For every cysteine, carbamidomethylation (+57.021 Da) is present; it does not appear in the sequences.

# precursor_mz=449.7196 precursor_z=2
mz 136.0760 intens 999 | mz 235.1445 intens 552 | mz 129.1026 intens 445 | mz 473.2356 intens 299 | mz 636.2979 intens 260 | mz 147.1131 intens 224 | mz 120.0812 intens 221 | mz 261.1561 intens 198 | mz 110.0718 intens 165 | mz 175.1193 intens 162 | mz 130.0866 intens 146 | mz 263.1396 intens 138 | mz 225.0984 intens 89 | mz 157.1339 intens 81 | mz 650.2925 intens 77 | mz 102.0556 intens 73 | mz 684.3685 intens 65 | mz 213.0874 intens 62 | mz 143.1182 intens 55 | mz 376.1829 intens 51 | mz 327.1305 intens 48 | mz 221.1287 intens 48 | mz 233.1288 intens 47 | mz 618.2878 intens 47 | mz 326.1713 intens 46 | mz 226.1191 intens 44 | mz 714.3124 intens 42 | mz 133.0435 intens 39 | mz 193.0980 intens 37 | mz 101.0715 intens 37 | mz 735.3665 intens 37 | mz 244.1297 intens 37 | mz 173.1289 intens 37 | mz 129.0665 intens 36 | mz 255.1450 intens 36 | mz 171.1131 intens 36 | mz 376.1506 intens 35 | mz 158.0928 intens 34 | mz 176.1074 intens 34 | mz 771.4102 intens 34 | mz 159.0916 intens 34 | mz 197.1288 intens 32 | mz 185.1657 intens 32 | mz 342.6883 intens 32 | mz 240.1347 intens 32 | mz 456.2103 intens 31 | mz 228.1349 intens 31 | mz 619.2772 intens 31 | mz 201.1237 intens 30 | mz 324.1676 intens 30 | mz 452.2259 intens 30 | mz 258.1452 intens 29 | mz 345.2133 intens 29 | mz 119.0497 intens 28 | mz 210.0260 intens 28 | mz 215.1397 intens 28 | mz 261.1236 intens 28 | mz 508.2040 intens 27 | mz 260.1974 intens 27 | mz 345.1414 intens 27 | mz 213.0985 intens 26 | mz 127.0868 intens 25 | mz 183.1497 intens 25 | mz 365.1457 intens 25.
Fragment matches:
  147.1131 y1+
  261.1561 y2+
  376.1829 y3+
  473.2356 y4+
  636.2979 y5+
  735.3665 y6+
  263.1396 b2+
  129.1026 y1-H2O+
  130.0866 y1-NH3+
  244.1297 y2-NH3+
  456.2103 y4-NH3+
  618.2878 y5-H2O+
  619.2772 y5-NH3+
  235.1445 a2+
  213.0874 int(PD)
  233.1288 int(YP-CO)
  261.1236 int(YP)
  327.1305 int(PDN)
  376.1506 int(YPD)
  136.0760 immonium Y
ID: YVYPDNK - high
Modified residues: none; Monoisotopic mass: 897.4232 Da; Precursor mass error: +1.6 ppm; Matched intensity: 63%; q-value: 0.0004; Cleavage: one end was not made by the enzyme

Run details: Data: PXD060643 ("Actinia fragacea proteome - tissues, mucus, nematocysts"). Taxon: Actinia fragacea. The proteins underwent trypsin digestion. Mass spectrometer Q Exactive HF, fragmentation HCD.